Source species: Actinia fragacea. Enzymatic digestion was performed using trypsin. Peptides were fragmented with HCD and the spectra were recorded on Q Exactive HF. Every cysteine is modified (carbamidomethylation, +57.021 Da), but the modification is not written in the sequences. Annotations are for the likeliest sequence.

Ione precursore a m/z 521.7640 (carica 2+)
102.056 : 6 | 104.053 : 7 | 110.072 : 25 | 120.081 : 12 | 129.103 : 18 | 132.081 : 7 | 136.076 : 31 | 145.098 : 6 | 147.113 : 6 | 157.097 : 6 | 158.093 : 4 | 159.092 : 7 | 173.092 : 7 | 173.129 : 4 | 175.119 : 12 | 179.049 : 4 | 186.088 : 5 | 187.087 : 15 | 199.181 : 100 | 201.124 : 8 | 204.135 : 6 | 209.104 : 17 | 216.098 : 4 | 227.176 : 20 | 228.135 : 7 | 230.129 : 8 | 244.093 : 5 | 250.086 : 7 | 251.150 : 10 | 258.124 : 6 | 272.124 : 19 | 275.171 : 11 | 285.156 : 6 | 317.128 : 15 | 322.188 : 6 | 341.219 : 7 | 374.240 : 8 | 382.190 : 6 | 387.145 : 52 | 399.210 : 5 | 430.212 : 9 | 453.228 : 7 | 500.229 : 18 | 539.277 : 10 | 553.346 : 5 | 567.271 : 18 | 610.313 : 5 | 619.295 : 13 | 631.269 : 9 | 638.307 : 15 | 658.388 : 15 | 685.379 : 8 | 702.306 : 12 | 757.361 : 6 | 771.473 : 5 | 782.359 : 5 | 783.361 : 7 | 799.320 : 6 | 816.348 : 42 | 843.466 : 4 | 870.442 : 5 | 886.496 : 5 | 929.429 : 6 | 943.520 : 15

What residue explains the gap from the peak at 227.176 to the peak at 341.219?
For a gap of 114.043, the match is asparagine (N), with residue mass 114.043.

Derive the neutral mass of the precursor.
By the relation M = (m/z − 1.00728) × 2, M is 1041.513 Da.

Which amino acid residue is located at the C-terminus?
That is cysteine (C).

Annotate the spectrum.
y1: 179.049
y2: 250.086
y3: 387.145
y4: 500.229
y5: 631.269
y6: 702.306
y7: 816.348
y8: 929.429
b2: 227.176
b3: 341.219
y7-NH3: 799.320
a2: 199.181
int(NA-CO): 158.093
int(NA): 186.088
int(HA): 209.104
int(IN): 228.135
int(LH): 251.150
int(NAM): 317.128
int(LHA): 322.188
int(MLH): 382.190
int(INAM): 430.212
int(AMLH): 453.228
imm. M: 104.053
imm. H: 110.072

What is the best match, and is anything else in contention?
IINAMLHAC
How sure: 99%

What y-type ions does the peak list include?
y1, y2, y3, y4, y5, y6, y7 and y8.

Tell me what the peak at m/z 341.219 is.
The peak at m/z 341.219 comes from b3, that is, the first 3 residues (IIN), charge 1+.

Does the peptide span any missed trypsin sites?
No missed sites.

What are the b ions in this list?
b2 and b3.